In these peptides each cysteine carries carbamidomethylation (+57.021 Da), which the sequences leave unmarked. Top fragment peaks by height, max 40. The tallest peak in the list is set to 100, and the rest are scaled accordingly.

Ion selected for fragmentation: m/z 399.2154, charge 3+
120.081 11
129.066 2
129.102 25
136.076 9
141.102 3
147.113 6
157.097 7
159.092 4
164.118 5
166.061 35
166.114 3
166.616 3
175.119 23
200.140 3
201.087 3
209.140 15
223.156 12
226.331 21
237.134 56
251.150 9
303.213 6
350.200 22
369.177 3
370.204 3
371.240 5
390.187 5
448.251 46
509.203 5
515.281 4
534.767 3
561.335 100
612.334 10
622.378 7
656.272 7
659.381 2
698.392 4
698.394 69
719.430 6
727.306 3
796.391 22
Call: SPAEAKPPAEAK, very likely, 90%
Chemical formula: C52H86N14O18
Monoisotopic mass: 1194.6245 Da
Precursor error: -0.1 ppm
Share of listed intensity explained: 10%
Bond coverage: 4 of 11
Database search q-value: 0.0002
Protein: Neurofilament heavy polypeptide (Nefh, P16884)
Location: 720-731
Organism: Rattus norvegicus
Measured neutral mass: 1194.624 Da
Marked peaks:
m/z 147.113: y1
m/z 515.281: y5
m/z 612.334: y6
m/z 370.204: y11+++
m/z 129.102: y1-H2O
m/z 200.140: y2-H2O
m/z 157.097: a2

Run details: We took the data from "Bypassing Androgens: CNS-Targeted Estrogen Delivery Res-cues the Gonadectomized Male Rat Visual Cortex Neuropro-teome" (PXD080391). The sample comes from Rattus norvegicus. Proteolytic enzyme: trypsin. Spectra were acquired on Orbitrap Exploris 480.